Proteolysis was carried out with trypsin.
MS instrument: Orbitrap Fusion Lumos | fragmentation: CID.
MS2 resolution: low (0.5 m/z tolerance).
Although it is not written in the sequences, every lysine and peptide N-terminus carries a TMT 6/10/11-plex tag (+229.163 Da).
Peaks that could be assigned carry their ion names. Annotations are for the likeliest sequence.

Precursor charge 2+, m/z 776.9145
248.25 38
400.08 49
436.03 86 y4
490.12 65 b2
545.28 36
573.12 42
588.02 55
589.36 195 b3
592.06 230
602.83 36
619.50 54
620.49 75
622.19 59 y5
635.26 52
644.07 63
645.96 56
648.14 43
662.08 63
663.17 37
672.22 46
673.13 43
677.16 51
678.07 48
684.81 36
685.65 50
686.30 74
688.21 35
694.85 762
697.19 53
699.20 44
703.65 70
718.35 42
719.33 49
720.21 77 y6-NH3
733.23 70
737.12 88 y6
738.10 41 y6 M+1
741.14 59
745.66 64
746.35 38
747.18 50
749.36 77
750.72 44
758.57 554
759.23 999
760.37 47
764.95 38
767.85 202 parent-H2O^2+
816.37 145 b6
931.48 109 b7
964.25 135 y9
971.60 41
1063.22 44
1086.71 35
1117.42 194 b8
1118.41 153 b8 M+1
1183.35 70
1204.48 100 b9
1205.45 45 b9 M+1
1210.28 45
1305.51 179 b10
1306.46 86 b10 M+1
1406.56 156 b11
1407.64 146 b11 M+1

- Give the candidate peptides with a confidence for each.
  LFVGGLDWSTTQ - 0.99

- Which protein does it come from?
  DAZ-associated protein 1 (DAZAP1, Q96EP5), residues 12 to 23.

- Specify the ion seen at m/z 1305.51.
  The ion b10 gives the peak at m/z 1305.51; it corresponds to the first 10 residues (LFVGGLDWST), charge 1+.

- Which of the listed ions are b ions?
  b2, b3, b6, b7, b8, b9, b10 and b11.